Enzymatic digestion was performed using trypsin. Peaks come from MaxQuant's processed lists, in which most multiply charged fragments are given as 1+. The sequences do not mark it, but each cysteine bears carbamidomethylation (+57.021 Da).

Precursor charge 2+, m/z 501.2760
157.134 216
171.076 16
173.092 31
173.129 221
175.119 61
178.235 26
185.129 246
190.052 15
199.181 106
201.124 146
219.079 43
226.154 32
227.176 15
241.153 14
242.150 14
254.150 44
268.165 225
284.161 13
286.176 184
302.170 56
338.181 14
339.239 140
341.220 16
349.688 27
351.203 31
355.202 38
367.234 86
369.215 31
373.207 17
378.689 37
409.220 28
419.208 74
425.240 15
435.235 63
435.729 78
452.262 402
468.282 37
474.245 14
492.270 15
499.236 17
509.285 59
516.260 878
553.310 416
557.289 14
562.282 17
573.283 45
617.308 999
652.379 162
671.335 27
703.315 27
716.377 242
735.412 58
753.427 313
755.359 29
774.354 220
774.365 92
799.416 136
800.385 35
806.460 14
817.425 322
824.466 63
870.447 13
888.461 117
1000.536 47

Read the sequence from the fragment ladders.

Taking the precursor at m/z 501.2760 with its charge of 2+, we get a neutral mass of 1000.537 Da.

Stepping through the y ions from the C-terminus, beginning from water plus a proton (19.018):
y1 175.119: +156.101 = R
y3 419.208: +244.089 = tentatively D + E, or M(+15.99) + P, order unknown
y4 516.260: +97.052 = P
y5 617.308: +101.048 = T
y6 716.377: +99.069 = V
y7 817.425: +101.048 = T
y8 888.461: +71.036 = A
From the end of the y ladder to the whole peptide (MH+): 113.08 = L/I

In the b series, reading runs from the N-terminus and begins at a proton (1.007):
b2 185.129: +184.122 = tentatively A + L/I, order unknown
b3 286.176: +101.047 = T

Putting the steps together: LATVTP[244.089 Da]R. This is not a full sequence. L is written for L/I.

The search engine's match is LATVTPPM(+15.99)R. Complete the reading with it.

PM(+15.99) accounts for the 244.089 gap (calc. 244.088).
The peptide's calculated mass is 1000.538 Da.

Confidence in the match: very high
Marked peaks: [(617.308, "y5"), (516.260, "y4"), (553.310, "y5-CH4SO"), (452.262, "y4-CH4SO"), (817.425, "y7"), (753.427, "y7-CH4SO"), (185.129, "b2"), (716.377, "y6"), (268.165, "b3-H2O"), (173.129, "int(TV-CO)"), (157.134, "a2"), (286.176, "b3"), (652.379, "y6-CH4SO"), (201.124, "int(TV)"), (799.416, "y7-H2O"), (888.461, "y8"), (367.234, "b4-H2O"), (435.729, "y8-H2O++"), (419.208, "y3"), (824.466, "y8-CH4SO"), (175.119, "y1"), (302.170, "int(TVT)"), (468.282, "b5-H2O"), (173.092, "int(AT)"), (409.220, "y7++"), (349.688, "y6-H2O++"), (373.207, "int(ATVT)"), (499.236, "y4-NH3"), (492.270, "p-H2O++"), (284.161, "int(TVT-H2O)"), (870.447, "y8-H2O")]